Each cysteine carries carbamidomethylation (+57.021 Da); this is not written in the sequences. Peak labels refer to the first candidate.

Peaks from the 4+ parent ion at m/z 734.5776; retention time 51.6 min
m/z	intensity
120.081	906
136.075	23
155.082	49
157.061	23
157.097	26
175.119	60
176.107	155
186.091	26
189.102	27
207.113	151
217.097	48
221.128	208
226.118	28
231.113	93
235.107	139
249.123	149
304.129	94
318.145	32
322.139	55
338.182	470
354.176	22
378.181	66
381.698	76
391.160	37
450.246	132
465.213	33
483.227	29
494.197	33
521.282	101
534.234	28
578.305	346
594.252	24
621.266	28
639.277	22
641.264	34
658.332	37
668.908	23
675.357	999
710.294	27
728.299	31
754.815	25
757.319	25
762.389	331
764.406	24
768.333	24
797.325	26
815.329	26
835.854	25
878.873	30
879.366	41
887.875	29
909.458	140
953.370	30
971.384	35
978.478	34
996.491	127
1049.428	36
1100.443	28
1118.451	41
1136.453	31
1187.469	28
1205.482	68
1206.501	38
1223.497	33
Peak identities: {"175.119": "y1", "450.246": "y4", "521.282": "y5", "578.305": "y6", "675.357": "y7", "338.182": "y7^2", "762.389": "y8", "381.698": "y8^2", "909.458": "y9", "996.491": "y10", "249.123": "b2", "483.227": "b4", "658.332": "y7-NH3", "978.478": "y10-H2O", "231.113": "b2-H2O", "378.181": "b3-H2O", "465.213": "b4-H2O", "639.277": "b6-H2O", "757.319": "b14-H2O^2", "887.875": "b17-H2O^2", "221.128": "a2", "155.082": "internal-PG", "207.113": "internal-FS-CO", "217.097": "internal-FS-H2O", "226.118": "internal-PGA", "235.107": "internal-FS", "304.129": "internal-FSS-H2O", "322.139": "internal-FSS", "354.176": "internal-PGAGA", "494.197": "internal-PGHSD", "641.264": "internal-PGHSDF", "120.081": "imm F"}
Peptide: FTFSSSFPGHSDFSSSSFSFSPGAGAFR
Posterior probability: 90%
Competing matches: none found
Modifications: none
Molecular formula: C135H179N33O42
From protein: DnaJ homolog subfamily B member 2 (DNAJB2, P25686)
Order taken from the database: F1-T2, F3-S4, S5-F18, G25-F27

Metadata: The sample was taken from Homo sapiens. Precursor fragmentation: HCD.